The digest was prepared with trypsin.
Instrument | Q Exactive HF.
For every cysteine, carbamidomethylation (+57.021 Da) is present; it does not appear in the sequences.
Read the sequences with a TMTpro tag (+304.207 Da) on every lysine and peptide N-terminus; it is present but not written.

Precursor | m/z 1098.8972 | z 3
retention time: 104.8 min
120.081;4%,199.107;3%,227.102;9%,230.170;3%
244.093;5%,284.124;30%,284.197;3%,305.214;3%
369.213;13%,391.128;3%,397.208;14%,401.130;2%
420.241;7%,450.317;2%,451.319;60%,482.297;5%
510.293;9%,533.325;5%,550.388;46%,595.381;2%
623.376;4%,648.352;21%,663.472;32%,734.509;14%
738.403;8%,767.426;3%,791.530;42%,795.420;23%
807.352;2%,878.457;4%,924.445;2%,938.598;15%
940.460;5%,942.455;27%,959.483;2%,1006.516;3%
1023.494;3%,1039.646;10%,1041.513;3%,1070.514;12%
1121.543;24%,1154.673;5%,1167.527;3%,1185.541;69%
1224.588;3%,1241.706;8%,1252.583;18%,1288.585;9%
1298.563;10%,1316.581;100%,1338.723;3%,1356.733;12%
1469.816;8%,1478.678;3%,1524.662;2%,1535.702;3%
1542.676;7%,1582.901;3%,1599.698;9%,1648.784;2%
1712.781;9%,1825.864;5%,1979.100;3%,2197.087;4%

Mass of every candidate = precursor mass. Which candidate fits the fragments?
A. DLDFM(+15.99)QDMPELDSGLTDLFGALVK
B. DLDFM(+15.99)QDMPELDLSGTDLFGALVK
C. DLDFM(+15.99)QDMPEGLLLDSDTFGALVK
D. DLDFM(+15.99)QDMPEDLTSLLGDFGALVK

Candidate C. Ion matches (b and y): 16 for A, 16 for B, 25 for C and 16 for D.

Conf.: high, 99%
What each peak is: 451.32 is y1, 550.39 is y2, 663.47 is y3, 734.51 is y4, 791.53 is y5, 938.60 is y6, 1039.65 is y7, 1154.67 is y8, 1241.71 is y9, 1356.73 is y10, 1469.82 is y11, 1582.90 is y12, 1979.10 is y16, 420.24 is b1, 533.33 is b2, 648.35 is b3, 795.42 is b4, 942.46 is b5, 1070.51 is b6, 1185.54 is b7, 1316.58 is b8, 1542.68 is b10, 1599.70 is b11, 1712.78 is b12, 1825.86 is b13, 1338.72 is y10-H2O, 878.46 is b5-CH4SO, 924.45 is b5-H2O, 1006.52 is b6-CH4SO, 1121.54 is b7-CH4SO, 1167.53 is b7-H2O, 1252.58 is b8-CH4SO, 1298.56 is b8-H2O, 1478.68 is b10-CH4SO, 1524.66 is b10-H2O, 1535.70 is b11-CH4SO, 1648.78 is b12-CH4SO, 767.43 is a4, 1288.59 is a8, 199.11 is int. PE-CO, 227.10 is int. PE, 244.09 is int. QD, 284.12 is int. PEG, 284.20 is int. GLL, 391.13 is int. M(+15.99)QD, 397.21 is int. PEGL, 510.29 is int. PEGLL, 623.38 is int. PEGLLL, 120.08 is Imm-F, 305.21 is cleaved tag